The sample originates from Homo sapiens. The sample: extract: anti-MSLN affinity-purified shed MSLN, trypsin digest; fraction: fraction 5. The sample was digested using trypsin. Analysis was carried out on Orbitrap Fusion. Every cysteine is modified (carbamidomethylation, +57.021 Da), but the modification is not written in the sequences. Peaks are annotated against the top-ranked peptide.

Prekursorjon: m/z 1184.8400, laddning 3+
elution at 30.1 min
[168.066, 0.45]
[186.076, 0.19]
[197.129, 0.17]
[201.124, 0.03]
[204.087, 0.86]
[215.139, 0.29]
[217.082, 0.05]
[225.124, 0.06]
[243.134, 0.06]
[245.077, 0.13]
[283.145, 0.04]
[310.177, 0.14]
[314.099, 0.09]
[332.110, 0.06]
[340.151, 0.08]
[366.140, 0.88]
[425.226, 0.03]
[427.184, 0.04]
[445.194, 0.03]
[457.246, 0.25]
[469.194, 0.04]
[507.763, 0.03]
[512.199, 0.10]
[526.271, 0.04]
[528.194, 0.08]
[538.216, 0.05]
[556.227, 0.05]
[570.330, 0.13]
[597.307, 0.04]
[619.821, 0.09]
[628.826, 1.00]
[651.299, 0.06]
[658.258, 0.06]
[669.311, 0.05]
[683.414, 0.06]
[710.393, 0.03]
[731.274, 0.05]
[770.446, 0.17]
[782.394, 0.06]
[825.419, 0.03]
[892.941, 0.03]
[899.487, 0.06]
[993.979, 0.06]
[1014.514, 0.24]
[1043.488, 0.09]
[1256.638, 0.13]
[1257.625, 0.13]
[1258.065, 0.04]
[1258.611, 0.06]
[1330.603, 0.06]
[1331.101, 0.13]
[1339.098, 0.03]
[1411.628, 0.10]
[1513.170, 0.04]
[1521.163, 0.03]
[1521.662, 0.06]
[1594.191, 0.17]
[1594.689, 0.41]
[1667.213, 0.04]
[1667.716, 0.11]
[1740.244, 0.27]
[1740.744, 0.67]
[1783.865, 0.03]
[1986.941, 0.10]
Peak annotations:
  425.226 y3
  526.271 y4
  597.307 y5
  710.393 y6
  825.419 y7
  1043.488 y9
  1258.611 b12
  168.066 ox HexNAc-2H2O
  186.076 ox HexNAc-H2O
  204.087 ox HexNAc
  366.140 ox HexHexNAc
  512.199 ox HexHexNAcFuc
  528.194 ox Hex2HexNAc
  993.979 Y1^2
  1783.865 Y0
  1986.941 Y1
Proposed peptides:
1. ALSQQN(HexNAc4Hex5Fuc1)VSMDLATFMK: 90%
Monoisotopic mass: 3551.5040 Da; Precursor error: -1.6 ppm; Explained intensity: 33%; Cleavages seen: 6 of 15; Source protein: Mesothelin (MSLN, Q13421); Residues: 518-533; Order not fixed by the main ion series: A1-V7, S8-M9, F14-K16